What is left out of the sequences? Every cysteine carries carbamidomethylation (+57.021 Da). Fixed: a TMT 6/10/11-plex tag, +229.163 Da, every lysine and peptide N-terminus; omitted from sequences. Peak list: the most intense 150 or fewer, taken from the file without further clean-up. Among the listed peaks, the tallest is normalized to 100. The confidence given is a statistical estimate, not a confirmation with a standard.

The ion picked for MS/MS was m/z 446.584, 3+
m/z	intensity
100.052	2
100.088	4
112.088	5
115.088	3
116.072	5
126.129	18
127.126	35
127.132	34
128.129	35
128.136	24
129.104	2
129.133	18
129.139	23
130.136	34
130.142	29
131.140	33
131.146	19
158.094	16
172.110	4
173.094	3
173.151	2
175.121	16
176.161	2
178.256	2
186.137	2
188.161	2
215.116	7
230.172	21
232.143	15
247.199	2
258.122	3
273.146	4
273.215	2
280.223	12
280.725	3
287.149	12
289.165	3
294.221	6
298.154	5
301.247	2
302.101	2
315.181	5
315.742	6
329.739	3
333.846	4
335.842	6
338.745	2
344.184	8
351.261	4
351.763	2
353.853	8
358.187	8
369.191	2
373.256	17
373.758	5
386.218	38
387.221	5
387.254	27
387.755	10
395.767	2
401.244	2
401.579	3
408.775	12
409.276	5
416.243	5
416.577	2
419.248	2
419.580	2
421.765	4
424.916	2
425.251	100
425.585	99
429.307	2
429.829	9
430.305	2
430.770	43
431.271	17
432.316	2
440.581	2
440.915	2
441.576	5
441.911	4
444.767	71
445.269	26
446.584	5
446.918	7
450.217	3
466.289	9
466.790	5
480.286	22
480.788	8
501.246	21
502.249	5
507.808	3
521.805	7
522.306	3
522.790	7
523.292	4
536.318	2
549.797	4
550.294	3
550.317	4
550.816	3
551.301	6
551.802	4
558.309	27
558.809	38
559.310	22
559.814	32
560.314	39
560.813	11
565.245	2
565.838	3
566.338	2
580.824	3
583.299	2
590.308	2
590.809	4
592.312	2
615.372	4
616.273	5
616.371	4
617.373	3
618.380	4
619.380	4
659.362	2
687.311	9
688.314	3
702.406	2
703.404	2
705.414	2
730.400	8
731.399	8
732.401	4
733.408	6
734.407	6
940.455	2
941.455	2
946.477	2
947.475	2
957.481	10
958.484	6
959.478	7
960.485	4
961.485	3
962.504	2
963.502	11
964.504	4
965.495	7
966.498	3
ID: KADDAM[Oxidation]GR
Assignment confidence: 99%
Mods: oxidation on M6
Formula: C49[13C]8H98N14[15N]2O18S
Intensity explained: 57%
Bond coverage: 7 of 7
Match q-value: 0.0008
Source protein: Diguanylate cyclase and metal dependent phosphohydrolase (Dhaf_4565, B8FWR8)
Residues: 637-644
Taxon: Desulfitobacterium hafniense
Measured neutral mass: 1336.730 Da
Order not shown by the fragments: none
Ion assignments:
112.088,Imm-R-NH3
126.129,reporter ion
127.126,reporter ion
127.132,reporter ion
128.129,reporter ion
128.136,reporter ion
129.133,reporter ion
129.139,reporter ion
130.136,reporter ion
130.142,reporter ion
131.140,reporter ion
131.146,reporter ion
158.094,y1-NH3
175.121,y1
215.116,y2-NH3
230.172,cleaved tag
232.143,y2
294.221,b1++
302.101,internal ADD
315.181,y3-CH4SO
329.739,b2++
386.218,y4-CH4SO
387.221,y4-CH4SO 13C
387.254,b3++
387.755,b3++ 13C
425.251,p-CH4SO+++
425.585,p-CH4SO+++ 13C
440.581,p-H2O+++
440.915,p-H2O+++ 13C
444.767,b4++
445.269,b4++ 13C
446.584,p+++
446.918,p+++ 13C
450.217,y4
480.286,b5++
480.788,b5++ 13C
501.246,y5-CH4SO
502.249,y5-CH4SO 13C
565.245,y5
616.273,y6-CH4SO
687.311,y7-CH4SO
688.314,y7-CH4SO 13C

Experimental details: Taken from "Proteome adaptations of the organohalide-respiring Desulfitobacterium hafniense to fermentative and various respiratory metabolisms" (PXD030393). Derived from Desulfitobacterium hafniense DCB-2. Sample conditions: strain: DCB-2; material: cells; extract: OFF-Gel peptide fraction; fraction: 06. The proteins underwent trypsin digestion. The measurements used Orbitrap Fusion Lumos as the mass spectrometer and HCD for fragmentation.